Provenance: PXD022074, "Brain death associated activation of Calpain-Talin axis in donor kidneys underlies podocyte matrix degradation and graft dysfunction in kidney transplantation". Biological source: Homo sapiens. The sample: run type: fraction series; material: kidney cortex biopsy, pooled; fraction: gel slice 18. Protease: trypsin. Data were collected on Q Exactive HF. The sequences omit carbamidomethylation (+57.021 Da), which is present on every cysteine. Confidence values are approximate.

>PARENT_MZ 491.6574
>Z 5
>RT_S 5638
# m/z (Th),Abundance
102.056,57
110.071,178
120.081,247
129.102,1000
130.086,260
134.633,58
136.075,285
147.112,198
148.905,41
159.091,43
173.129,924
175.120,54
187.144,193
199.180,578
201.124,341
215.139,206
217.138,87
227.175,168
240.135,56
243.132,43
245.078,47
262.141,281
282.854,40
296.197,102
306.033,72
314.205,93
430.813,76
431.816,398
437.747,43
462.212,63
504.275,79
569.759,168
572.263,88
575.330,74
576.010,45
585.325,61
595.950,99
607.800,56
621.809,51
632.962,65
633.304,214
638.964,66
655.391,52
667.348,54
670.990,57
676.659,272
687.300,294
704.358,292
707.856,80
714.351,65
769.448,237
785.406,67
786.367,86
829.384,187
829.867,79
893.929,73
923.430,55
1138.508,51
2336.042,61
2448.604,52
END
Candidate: LLSLLEKDEFKSGAHVDFYDK 99%
Modified residues: none
Elemental formula: C113H172N26O35
Calculated monoisotopic mass: 2453.2478 Da
Precursor mass error: +1.1 ppm
Intensity explained: 69%
Bond coverage: 13 of 20
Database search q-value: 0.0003
From protein: Sepiapterin reductase (SPR, P35270)
Protein positions: 241-261
Order not fixed by the main ion series: D8-K11, S12-A14, F18-Y19
Assigned peaks: imm(E) (102.056) | imm(H) (110.071) | imm(F) (120.081) | y1-H2O (129.102) | y1-NH3 (130.086) | imm(Y) (136.075) | y1 (147.112) | int. LS-CO (173.129) | a2 (199.180) | int. LS (201.124) | int. LE-CO (215.139) | b2 (227.175) | int. LE (243.132) | int. DE (245.078) | y2 (262.141) | b3-H2O (296.197) | b3 (314.205) | y7²⁺ (462.212) | y10²⁺ (569.759) | y4 (572.263) | y15³⁺ (595.950) | y16³⁺ (638.964) | y17³⁺ (676.659) | y5 (687.300) | y18³⁺ (714.351) | y6 (786.367) | y14²⁺ (829.384) | y7 (923.430) | y10 (1138.508)